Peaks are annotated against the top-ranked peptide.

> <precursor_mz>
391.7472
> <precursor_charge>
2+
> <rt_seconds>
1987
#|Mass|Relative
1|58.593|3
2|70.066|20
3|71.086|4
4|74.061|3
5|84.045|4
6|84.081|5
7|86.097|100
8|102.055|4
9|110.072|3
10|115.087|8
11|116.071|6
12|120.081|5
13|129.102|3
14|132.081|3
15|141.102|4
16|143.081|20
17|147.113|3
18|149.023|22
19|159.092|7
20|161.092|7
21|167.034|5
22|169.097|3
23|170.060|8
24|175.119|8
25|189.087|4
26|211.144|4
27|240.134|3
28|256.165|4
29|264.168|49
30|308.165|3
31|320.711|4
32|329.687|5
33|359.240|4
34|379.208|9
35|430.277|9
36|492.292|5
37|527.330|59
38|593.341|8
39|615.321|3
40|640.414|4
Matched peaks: 175.119: y1, 359.240: y3, 430.277: y4, 527.330: y5, 264.168: y5 2+, 640.414: y6, 320.711: y6 2+, 143.081: b2, 256.165: b3, 115.087: a2, 141.102: internal PA-CO, 169.097: internal PA, 211.144: internal LP, 240.134: internal PAA, 70.066: immonium P, 86.097: immonium L/I
First choice: AALPAAIR
ID confidence: 0.98
PTMs: none | Molecular formula: C35H63N11O9 | Precursor mass error: -1.5 ppm | Bonds covered: 5 of 7 | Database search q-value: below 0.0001 | Order not shown by the fragments: A6-I7

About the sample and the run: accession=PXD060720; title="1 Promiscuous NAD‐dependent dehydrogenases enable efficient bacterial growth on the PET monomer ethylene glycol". The specimen is from Paracoccus denitrificans SD1. Conditions of this sample: material: cells. The enzyme used for digestion was trypsin. Instrument: Orbitrap Exploris 480, HCD.